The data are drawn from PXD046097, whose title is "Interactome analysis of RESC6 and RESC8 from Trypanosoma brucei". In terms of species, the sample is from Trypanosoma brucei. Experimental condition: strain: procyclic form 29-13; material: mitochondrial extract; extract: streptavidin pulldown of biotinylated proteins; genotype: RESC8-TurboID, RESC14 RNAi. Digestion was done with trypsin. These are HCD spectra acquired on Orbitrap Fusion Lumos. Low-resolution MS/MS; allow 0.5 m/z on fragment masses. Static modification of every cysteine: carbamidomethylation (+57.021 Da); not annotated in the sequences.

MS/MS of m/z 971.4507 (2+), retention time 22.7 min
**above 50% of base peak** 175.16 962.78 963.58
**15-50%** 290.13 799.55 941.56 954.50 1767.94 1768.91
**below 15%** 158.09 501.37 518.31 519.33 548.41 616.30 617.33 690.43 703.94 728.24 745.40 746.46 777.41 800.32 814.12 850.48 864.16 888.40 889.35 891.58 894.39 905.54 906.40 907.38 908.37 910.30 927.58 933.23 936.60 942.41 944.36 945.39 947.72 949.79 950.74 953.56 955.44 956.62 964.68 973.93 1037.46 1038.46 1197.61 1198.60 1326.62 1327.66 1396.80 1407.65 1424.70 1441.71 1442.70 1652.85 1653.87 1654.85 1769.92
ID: KSERDEYEQSATVEDR - 0.99
Formula: C78H124N24O34
Calculated monoisotopic mass: 1940.8712 Da
Explained intensity: 63%
Cleavages seen: 12 of 15
Stretches of unproven order: K1-S2, A11-T12, V13-E14
Explained peaks:
158.09	y1-NH3
175.16	y1
290.13	y2
518.31	y4
616.30	b5
617.33	b5 iso1
690.43	y6
703.94	b12-H2O++
728.24	b6-NH3
745.40	b6
746.46	b6 iso1
777.41	y7
799.55	y13++
864.16	y14++
888.40	y8-NH3
905.54	y8
906.40	y8 iso1
908.37	b7
962.78	precursor-H2O++
1037.46	b8
1038.46	b8 iso1
1197.61	y10
1198.60	y10 iso1
1326.62	y11
1327.66	y11 iso1
1407.65	b12-NH3
1424.70	b12
1441.71	y12
1442.70	y12 iso1
1652.85	b14
1653.87	b14 iso1
1767.94	b15
1768.91	b15 iso1